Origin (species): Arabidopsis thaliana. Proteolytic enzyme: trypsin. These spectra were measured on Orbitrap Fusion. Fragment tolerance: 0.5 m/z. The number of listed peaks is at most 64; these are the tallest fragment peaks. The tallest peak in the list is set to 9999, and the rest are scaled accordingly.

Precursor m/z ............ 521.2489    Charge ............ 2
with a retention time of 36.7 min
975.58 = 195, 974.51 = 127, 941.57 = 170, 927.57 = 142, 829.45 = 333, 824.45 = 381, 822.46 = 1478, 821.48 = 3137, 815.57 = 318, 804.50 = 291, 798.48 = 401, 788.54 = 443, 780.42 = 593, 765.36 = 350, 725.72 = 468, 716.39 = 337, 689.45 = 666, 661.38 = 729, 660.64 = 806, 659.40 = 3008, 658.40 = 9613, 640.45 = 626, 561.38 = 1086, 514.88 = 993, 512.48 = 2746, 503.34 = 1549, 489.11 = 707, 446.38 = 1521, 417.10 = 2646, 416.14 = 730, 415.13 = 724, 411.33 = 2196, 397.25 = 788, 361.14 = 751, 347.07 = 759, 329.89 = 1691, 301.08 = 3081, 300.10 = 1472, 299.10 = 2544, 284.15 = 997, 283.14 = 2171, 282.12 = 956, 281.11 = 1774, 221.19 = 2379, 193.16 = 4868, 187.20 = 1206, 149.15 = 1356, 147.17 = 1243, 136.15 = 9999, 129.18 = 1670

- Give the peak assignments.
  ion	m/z
y1	147.17
y4	446.38
y5	561.38
y5^2+	281.11
y6	658.40
y6^2+	329.89
y7	821.48
y7^2+	411.33
b2	221.19
b7	780.42
y1-18	129.18
y6-18	640.45
y7-17	804.50
a2	193.16
parent-18^2+	512.48
immonium Y	136.15
y6 13C	659.40
y7 13C	822.46

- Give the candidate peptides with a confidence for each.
  * GYYPDALDK: 0.99

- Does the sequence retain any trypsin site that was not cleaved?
  No missed cleavages.

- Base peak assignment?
  m/z 136.15 is immonium Y: the immonium ion of tyrosine.

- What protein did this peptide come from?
  Protein phosphatase 2C and cyclic nucleotide-binding/kinase domain-containing protein (At2g20050/At2g20040, Q9SL76), residues 115 to 123 (not unique: other genes encoding it, 4).